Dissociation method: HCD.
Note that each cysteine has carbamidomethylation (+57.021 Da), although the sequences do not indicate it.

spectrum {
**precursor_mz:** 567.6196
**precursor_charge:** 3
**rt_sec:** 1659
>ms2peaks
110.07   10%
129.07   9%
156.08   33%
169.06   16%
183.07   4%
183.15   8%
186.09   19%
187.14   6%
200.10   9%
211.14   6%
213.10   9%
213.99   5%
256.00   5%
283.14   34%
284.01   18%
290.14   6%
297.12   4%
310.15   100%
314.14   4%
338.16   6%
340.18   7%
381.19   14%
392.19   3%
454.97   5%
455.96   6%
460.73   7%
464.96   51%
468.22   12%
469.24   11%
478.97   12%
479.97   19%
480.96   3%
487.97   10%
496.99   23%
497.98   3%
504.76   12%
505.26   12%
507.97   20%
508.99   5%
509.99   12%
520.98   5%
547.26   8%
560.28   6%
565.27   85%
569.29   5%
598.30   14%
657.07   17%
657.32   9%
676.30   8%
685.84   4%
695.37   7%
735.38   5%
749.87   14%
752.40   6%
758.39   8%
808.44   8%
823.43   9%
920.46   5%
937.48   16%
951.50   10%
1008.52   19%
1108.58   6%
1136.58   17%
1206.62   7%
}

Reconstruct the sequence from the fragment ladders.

The neutral mass is 1699.837 Da for the 3+ precursor at m/z 567.6196.

Stepping through the y ions from the C-terminus, beginning from water plus a proton (19.018):
y1 156.08: +137.06 = H
y2 213.10: +57.02 = G
y3 310.15: +97.05 = P
y4 381.19: +71.04 = A
y5 468.22: +87.03 = S
y6 565.27: +97.05 = P
From the last y ion to the intact peptide (MH+): 1135.57 = residues left unassigned

b-ion series, N-terminus onward, starting at 1.007 (a proton):
b2 186.09: +185.08 = a gap (could be A + N, or G + Q, in either order)
b3 314.14: +128.05 = Q
b5 598.30: +284.16 = a gap (could be Q + R, in either order)
b7 808.44: +210.14 = a gap (could be L/I + P, in either order)
b8 937.48: +129.04 = E
b9 1008.52: +71.04 = A
b10 1136.58: +128.06 = Q

Result: <185.08>Q<284.16><210.14>EAQPSAPGH, incomplete where a mass is shown.

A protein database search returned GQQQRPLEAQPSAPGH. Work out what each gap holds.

185.08 Da is GQ, whose residues add up to 185.080.
284.16 Da is QR, whose residues add up to 284.160.
210.14 Da is PL, whose residues add up to 210.137.
Calculated mass 1699.839 Da; observed 1699.837 Da.

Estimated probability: 0.99
What each peak is: y3 = 310.15 | y6 = 565.27 | y6^2+ = 283.14 | y1 = 156.08 | b9 = 1008.52 | b2 = 186.09 | b10 = 1136.58 | b2-NH3 = 169.06 | b8 = 937.48 | y4 = 381.19 | b5 = 598.30 | y14-NH3^2+ = 749.87 | b9^2+ isotope = 505.26 | y5 = 468.22 | b9^2+ = 504.76 | b8^2+ = 469.24 | immonium H = 110.07 | internal-AQ = 200.10 | y2 = 213.10 | y6-H2O = 547.26 | y14^2+ = 758.39 | internal-PL-CO = 183.15 | y7-NH3 = 676.30 | b7 = 808.44 | internal-PLE = 340.18 | b8-NH3^2+ = 460.73 | a10 = 1108.58 | internal-PL = 211.14 | y7-H2O^2+ = 338.16 | b10-NH3^2+ = 560.28 | b8-NH3 = 920.46 | b3-NH3 = 297.12 | b3 = 314.14